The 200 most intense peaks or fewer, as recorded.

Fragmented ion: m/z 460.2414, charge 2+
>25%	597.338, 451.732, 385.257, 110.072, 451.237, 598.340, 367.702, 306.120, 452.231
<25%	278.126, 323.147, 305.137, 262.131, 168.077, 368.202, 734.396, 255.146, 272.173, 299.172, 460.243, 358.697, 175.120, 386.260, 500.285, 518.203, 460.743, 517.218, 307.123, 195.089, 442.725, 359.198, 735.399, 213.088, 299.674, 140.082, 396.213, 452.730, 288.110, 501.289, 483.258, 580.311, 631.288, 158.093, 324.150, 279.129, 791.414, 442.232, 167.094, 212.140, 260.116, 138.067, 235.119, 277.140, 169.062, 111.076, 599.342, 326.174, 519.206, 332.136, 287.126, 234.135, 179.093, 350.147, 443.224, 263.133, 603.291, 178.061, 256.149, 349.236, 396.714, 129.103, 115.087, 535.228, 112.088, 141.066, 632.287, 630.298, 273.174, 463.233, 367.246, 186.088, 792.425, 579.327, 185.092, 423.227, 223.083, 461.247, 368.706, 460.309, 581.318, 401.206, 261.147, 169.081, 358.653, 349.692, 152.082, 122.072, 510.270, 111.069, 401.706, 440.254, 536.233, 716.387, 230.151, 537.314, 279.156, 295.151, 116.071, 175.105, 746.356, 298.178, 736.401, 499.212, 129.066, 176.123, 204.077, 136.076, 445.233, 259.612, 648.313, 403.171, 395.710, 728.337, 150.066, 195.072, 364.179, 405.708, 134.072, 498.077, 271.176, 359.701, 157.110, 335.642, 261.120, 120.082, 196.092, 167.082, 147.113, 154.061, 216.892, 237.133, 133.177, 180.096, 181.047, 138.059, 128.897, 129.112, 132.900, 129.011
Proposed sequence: QGHPDLPR
Match probability: 0.99
Molecular formula: C39H62N14O12 | Precursor error: +1.2 ppm | Cleavages seen: 7 of 7 | Precursor neutral mass: 918.468 Da | Stretches of unproven order: none
Assignments: 110.072 imm(H), 111.076 imm(H) isotope, 112.088 imm(R-NH3), 157.110 y1-H2O, 158.093 a2, 167.094 int. GH-CO, 168.077 b2-H2O, 169.062 b2-NH3, 169.081 b2-H2O isotope, 175.120 y1, 176.123 y1 isotope, 185.092 int. PD-CO, 186.088 b2, 195.089 int. GH, 196.092 int. GH isotope, 213.088 int. PD, 235.119 int. HP, 255.146 y2-NH3, 256.149 y2-NH3 isotope, 272.173 y2, 273.174 y2 isotope, 295.151 a3, 299.172 y5++, 299.674 y5++ isotope, 305.137 b3-H2O, 306.120 b3-NH3, 307.123 b3-NH3 isotope, 323.147 b3, 324.150 b3 isotope, 326.174 int. PDL, 350.147 int. HPD, 358.697 y6-H2O++, 359.198 y6-H2O++ isotope, 359.701 y6-H2O++ 2nd isotope, 364.179 b7-H2O++, 367.246 y3-H2O, 367.702 y6++, 368.202 y6++ isotope, 368.706 y6++ 2nd isotope, 385.257 y3, 386.260 y3 isotope, 396.213 y7++, 396.714 y7++ isotope, 403.171 b4-NH3, 423.227 int. PDLP, 451.237 p-H2O++, 451.732 p-NH3++, 452.231 p-NH3++ isotope, 452.730 p-NH3++ 2nd isotope, 460.243 p++, 460.743 p++ isotope, 461.247 p++ 2nd isotope, 463.233 int. HPDL, 483.258 y4-NH3, 500.285 y4, 501.289 y4 isotope, 517.218 b5-H2O, 518.203 b5-NH3, 519.206 b5-NH3 isotope, 535.228 b5, 536.233 b5 isotope, 579.327 y5-H2O, 580.311 y5-NH3, 581.318 y5-NH3 isotope, 597.338 y5, 598.340 y5 isotope, 599.342 y5 2nd isotope, 630.298 b6-H2O, 631.288 b6-NH3, 632.287 b6-NH3 isotope, 648.313 b6, 716.387 y6-H2O, 728.337 b7-NH3, 734.396 y6, 735.399 y6 isotope, 736.401 y6 2nd isotope, 791.414 y7, 792.425 y7 isotope

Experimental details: This one is from Homo sapiens. Spectra were acquired by HCD fragmentation.